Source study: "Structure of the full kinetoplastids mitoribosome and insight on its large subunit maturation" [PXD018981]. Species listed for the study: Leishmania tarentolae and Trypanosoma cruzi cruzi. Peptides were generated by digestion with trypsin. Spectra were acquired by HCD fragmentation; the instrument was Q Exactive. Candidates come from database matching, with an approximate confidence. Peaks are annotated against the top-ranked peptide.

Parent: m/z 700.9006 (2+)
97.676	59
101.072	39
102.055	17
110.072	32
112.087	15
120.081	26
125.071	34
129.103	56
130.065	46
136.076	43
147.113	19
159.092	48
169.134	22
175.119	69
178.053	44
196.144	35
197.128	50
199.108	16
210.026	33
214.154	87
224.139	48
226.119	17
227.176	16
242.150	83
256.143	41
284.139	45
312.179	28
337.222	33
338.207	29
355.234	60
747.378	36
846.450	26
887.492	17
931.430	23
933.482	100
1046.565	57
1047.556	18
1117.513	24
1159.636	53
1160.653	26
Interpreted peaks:
y1+	147.113
y5+	747.378
y6+	846.450
y7+	933.482
y8+	1046.565
y9+	1159.636
b2+	242.150
b3+	355.234
y1-H2O+	129.103
b2-H2O+	224.139
b3-H2O+	337.222
b3-NH3+	338.207
a1+	101.072
a2+	214.154
internal LL	227.176
imm(E)	102.055
imm(R-NH3)	112.087
imm(W)	159.092
Putative IDs:
  QLLLSVEEWRK 99%
Chemical formula: C64H105N17O18
Monoisotopic mass: 1399.7823 Da
Mass error: +3.1 ppm
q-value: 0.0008
Protein: Uncharacterized protein (LtaPh_1612200, A0A640KCQ4)
Location: 1095-1105
Organism: Leishmania tarentolae
Measured neutral mass: 1399.787 Da
Residues the ladder does not order: Q1-L2, E7-R10